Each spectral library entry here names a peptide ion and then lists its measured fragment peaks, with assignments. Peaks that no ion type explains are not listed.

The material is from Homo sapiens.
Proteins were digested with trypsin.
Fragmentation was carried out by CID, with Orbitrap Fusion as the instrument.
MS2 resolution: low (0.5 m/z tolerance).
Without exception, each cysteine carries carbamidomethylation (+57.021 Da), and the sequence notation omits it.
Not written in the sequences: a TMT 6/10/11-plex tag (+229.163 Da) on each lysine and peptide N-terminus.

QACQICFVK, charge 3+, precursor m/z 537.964
359.22(14) = b4++ or y1-NH3
376.32(72) = y1
377.29(10) = y1 13C
391.84(34) = y4++
415.78(59) = b5++
448.26(10) = y5++
475.30(59) = y2
476.31(15) = y2 13C
495.95(68) = b6++
561.21(16) = a3
569.62(67) = b7++
619.01(100) = b8++
622.34(40) = y3
623.29(10) = y3 13C
717.22(23) = b4
782.30(28) = y4
783.27(9) = y4 13C
830.49(28) = b5
Match probability: 0.99

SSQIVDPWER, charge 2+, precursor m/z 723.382
532.38(3) = b3
570.28(3) = y4-NH3
587.45(100) = y4
645.30(4) = b4
646.40(1) = b4 13C
714.51(6) = precursor-H2O++
744.29(4) = b5
859.60(98) = b6
Match probability: 0.99

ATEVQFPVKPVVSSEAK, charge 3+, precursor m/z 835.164
301.27(4) = b1
376.27(8) = y1
402.30(4) = b2
447.30(14) = y2
448.25(5) = y2 13C
630.30(14) = b4
631.27(5) = b4 13C
663.35(9) = y4
702.27(45) = y9++
730.07(100) = b9++
750.31(22) = y5
758.32(24) = b5
778.42(6) = b10++
827.94(7) = b11++
849.25(12) = y6
874.01(34) = y12++
877.93(33) = b12++
905.27(18) = b6
937.62(12) = y13++
987.45(19) = y14++
1045.30(53) = y8
1102.34(20) = y16++
Match probability: 0.99

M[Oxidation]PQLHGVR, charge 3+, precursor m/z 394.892
234.75(26) = y4++
291.11(15) = y5++
331.25(53) = y3
376.97(83) = b1
389.10(100) = precursor-H2O+++
426.97(15) = b5++
468.42(46) = y4
Match probability: 0.98

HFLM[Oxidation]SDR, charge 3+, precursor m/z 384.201
175.08(14) = y1
257.75(29) = b2++
314.39(63) = b3++
377.31(36) = y3
378.35(67) = precursor-H2O+++
489.12(34) = b6++
514.30(71) = b2
515.40(13) = b2 13C
524.19(100) = y4
525.19(16) = y4 13C
627.33(8) = b3
637.29(7) = y5
Match probability: 0.99